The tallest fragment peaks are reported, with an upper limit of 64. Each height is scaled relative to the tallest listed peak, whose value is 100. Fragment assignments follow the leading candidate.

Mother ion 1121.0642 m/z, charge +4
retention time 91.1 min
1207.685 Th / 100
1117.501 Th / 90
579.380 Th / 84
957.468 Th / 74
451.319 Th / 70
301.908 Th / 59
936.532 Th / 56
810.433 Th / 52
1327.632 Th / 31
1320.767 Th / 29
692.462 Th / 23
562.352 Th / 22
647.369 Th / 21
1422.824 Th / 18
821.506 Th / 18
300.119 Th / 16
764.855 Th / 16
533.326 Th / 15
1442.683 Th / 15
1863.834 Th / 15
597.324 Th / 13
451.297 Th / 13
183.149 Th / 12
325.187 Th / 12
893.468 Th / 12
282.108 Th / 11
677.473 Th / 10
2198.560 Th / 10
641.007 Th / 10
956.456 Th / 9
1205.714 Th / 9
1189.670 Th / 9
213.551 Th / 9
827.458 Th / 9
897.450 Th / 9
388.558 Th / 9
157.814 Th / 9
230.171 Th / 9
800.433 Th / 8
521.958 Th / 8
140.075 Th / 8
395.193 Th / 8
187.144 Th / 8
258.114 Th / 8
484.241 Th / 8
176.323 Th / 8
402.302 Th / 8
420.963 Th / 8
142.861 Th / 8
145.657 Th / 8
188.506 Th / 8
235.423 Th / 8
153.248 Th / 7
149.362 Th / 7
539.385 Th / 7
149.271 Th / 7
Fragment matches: 451.32 [y1], 579.38 [y2], 692.46 [y3], 821.51 [y4], 936.53 [y5], 1207.69 [y8], 1320.77 [y9], 533.33 [b2], 647.37 [b3], 810.43 [b4], 957.47 [b5], 1117.50 [b6], 1327.63 [b8], 1863.83 [b13], 562.35 [y2-NH3], 1189.67 [y8-H2O], 893.47 [b5-CH4SO], 282.11 [int(PDS-H2O)], 300.12 [int(PDS)], 325.19 [int(PLN)], 484.24 [int(PDSLA)], 597.32 [int(PDSLAL)]
Proposed sequence: [TMTpro]-EVNYM[Oxidation]C[Carbamidomethyl]PLNSDGYPDSLALANNSTLTIGTIDEIQK[TMTpro]
Est. probability: 90%
Modifications: a TMTpro tag on the N-terminus, oxidation on M5, carbamidomethylation on C6 and a TMTpro tag on K35; Chemical formula: C181[13C]14H312N44[15N]4O67S2; Intensity explained: 68%; Bonds covered: 14 of 34; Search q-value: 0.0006; Observed mass: 4480.228 Da; Order not fixed by the main ion series: E1-V2, P7-L8, N9-Y13, P14-T26, G28-I30

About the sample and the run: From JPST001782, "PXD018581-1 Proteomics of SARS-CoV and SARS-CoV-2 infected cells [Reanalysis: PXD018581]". Sample details: organism: Homo sapiens; strain: H1299; material: cells. Enzymatic digestion was performed using trypsin. Instrument used: Q Exactive HF-X.